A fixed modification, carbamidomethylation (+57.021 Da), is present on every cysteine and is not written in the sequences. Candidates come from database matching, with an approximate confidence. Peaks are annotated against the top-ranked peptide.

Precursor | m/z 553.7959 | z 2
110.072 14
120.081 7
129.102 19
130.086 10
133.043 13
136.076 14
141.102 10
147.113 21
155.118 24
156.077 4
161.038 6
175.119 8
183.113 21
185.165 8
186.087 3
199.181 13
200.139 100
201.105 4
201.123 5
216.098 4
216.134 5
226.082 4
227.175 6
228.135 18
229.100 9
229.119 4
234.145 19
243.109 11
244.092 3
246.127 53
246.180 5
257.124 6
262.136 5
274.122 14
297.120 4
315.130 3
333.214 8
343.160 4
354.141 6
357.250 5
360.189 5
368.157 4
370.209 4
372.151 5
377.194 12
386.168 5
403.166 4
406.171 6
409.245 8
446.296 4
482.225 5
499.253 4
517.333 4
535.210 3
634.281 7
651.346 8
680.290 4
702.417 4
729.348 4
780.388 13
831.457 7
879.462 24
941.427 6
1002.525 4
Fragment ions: 129.102 (y1-H2O); 130.086 (y1-NH3); 136.076 (Y immonium); 147.113 (y1); 200.139 (a2); 228.135 (b2); 246.180 (y2); 343.160 (int(VEN)); 354.141 (int(ENQ-H2O)); 372.151 (int(ENQ)); 406.171 (int(NQY)); 409.245 (y3); 651.346 (y5); 780.388 (y6); 879.462 (y7)
Peptide: NIVENQYVK
Estimated confidence: confident
Alternative assignments: -
Formula: C49H79N13O16
Calculated monoisotopic mass: 1105.5768 Da
Share of listed intensity explained: 40%
Cleavages seen: 6 of 8
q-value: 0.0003
Precursor neutral mass: 1105.577 Da
Order not shown by the fragments: N1-I2, N5-Q6

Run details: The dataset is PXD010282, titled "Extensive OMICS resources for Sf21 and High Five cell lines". The study's record names Spodoptera frugiperda and Trichoplusia ni. Sample details: strain: Sf21; material: cells; extract: tryptic peptides, high pH reversed-phase prefractionated; method: MaxQuant Andromeda peak list, HCD FTMS. Protein cleavage by trypsin. Peaks come from MaxQuant's processed lists, in which most multiply charged fragments are given as 1+.